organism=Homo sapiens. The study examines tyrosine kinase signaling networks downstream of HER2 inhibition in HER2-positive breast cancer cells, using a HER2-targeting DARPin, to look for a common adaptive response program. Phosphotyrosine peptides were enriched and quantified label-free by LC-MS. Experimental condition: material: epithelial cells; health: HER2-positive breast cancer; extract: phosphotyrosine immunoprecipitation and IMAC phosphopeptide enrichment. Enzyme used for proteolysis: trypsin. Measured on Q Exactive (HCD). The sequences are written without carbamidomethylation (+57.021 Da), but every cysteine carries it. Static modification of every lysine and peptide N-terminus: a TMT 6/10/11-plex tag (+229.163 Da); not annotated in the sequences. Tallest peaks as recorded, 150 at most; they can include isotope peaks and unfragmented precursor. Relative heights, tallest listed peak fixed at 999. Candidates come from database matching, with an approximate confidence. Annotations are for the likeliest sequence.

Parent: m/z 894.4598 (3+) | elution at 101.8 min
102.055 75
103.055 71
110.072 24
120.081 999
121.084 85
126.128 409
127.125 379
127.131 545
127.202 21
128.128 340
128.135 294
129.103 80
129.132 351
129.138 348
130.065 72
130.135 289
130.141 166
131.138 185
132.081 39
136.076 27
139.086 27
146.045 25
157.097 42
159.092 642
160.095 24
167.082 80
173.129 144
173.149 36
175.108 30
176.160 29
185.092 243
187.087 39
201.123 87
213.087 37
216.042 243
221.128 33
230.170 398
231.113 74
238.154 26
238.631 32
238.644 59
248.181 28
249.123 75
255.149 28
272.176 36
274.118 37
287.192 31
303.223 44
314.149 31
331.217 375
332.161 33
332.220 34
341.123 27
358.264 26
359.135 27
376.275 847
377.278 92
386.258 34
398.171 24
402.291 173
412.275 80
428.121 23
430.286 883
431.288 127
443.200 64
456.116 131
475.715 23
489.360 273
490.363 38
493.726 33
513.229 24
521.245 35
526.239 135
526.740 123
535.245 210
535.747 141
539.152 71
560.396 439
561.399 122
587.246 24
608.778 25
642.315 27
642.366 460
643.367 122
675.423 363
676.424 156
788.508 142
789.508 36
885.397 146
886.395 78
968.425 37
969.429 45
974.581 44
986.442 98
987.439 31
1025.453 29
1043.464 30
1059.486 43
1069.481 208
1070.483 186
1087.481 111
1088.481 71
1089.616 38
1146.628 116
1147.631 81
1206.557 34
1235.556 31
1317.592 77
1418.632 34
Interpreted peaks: [(120.081, "immonium F"), (430.286, "b2"), (376.275, "y1"), (159.092, "immonium W"), (127.131, "reporter ion"), (642.366, "b4"), (560.396, "y3"), (126.128, "reporter ion"), (230.170, "tag ion"), (127.125, "reporter ion"), (331.217, "b1"), (675.423, "y4"), (129.132, "reporter ion"), (129.138, "reporter ion"), (128.128, "reporter ion"), (128.135, "reporter ion"), (130.135, "reporter ion"), (489.360, "y2"), (185.092, "int PD-CO"), (216.042, "immonium Y(ph)"), (1069.481, "b7-H2O"), (1070.483, "b7-H2O M+1"), (131.138, "reporter ion"), (402.291, "a2"), (130.141, "reporter ion"), (676.424, "y4 M+1"), (885.397, "b5"), (173.129, "int TV-CO"), (788.508, "y5"), (456.116, "int PDY(ph)"), (431.288, "b2 M+1"), (561.399, "y3 M+1"), (643.367, "b4 M+1"), (1146.628, "y8"), (1087.481, "b7"), (986.442, "b6"), (377.278, "y1 M+1"), (201.123, "int TV"), (121.084, "immonium F M+1"), (1147.631, "y8 M+1"), (412.275, "b2-H2O"), (129.103, "int VG-CO"), (886.395, "b5 M+1"), (1317.592, "b9-H2O"), (249.123, "int TF"), (231.113, "int TF-H2O"), (1088.481, "b7 M+1"), (969.429, "b6-H2O M+1"), (303.223, "a1"), (974.581, "y6"), (157.097, "int VG"), (490.363, "y2 M+1"), (1089.616, "y7"), (213.087, "int PD"), (968.425, "b6-H2O"), (789.508, "y5 M+1"), (332.220, "b1 M+1"), (1418.632, "b10-H2O"), (221.128, "int TF-CO"), (987.439, "b6 M+1"), (136.076, "immonium Y"), (359.135, "int GDW"), (358.264, "y1-H2O"), (160.095, "immonium W M+1")]
Suggested sequence: TVPDY(ph)TTFTTVGDWLDAIK
Conf.: 0.99
Competing matches: none
Calculated mass: 2680.3443 Da
Precursor error: +4.9 ppm
Matched intensity: 86%
Bonds covered: 14 of 18
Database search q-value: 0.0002
Source protein: Ephrin type-B receptor 3 (EPHB3, P54753)
Protein's organism: Homo sapiens
Neutral mass: 2680.358 Da
Residues the ladder does not order: P3-D4, F8-V11